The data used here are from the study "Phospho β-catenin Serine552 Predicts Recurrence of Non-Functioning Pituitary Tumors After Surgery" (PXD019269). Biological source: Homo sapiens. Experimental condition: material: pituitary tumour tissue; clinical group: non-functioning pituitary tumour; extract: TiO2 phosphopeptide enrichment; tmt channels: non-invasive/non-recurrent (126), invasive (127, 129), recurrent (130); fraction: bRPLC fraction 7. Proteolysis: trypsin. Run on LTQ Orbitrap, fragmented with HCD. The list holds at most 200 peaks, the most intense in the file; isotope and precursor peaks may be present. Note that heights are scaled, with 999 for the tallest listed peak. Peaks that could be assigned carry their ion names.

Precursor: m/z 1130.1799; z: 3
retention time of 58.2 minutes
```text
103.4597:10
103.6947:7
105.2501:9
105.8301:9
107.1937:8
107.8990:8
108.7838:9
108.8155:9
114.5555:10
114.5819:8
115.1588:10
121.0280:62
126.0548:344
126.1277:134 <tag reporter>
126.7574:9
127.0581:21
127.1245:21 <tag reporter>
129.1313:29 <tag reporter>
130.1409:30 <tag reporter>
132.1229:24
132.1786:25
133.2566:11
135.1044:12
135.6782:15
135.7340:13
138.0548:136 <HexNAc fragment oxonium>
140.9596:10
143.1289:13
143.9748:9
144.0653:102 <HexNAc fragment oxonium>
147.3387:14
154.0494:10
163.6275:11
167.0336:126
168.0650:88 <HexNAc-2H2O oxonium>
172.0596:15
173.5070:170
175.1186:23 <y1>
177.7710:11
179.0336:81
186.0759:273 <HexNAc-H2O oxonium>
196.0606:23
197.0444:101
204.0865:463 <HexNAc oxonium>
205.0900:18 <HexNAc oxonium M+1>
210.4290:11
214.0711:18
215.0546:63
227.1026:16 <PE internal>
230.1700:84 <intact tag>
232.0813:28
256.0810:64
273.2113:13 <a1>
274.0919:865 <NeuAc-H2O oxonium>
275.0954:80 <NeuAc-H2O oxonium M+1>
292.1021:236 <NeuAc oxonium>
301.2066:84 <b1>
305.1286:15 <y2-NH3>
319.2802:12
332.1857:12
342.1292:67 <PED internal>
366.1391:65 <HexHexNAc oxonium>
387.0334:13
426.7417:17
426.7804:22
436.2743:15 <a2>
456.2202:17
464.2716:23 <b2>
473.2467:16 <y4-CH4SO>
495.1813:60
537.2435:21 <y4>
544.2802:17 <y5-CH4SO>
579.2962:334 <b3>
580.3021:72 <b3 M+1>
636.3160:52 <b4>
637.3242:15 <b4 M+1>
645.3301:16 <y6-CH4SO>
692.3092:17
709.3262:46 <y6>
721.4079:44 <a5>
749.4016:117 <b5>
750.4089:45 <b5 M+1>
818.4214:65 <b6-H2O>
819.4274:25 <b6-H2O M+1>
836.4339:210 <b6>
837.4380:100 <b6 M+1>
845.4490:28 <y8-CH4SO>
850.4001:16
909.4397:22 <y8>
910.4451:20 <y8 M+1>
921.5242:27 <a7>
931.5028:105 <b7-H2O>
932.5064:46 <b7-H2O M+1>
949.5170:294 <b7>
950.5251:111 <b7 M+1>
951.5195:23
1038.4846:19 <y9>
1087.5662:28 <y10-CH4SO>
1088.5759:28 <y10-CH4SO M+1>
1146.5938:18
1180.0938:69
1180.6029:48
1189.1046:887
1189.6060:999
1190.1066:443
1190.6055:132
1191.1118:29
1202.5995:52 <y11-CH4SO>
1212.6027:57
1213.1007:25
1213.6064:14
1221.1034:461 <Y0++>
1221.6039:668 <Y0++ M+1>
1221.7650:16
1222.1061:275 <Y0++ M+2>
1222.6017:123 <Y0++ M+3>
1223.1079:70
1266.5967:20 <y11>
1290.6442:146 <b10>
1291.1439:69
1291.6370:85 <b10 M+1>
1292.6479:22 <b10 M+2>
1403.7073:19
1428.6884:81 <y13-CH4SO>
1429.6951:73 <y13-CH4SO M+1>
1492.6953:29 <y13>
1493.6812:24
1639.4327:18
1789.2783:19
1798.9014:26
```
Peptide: [TMT6plex]-AYDGLSLPEDIETVTASQM[Oxidation]R, carrying O-linked sugar of composition HexNAc1Hex1NeuAc2 (+947.323 Da) at an undetermined site (90%)
Measured neutral mass: 3387.518 Da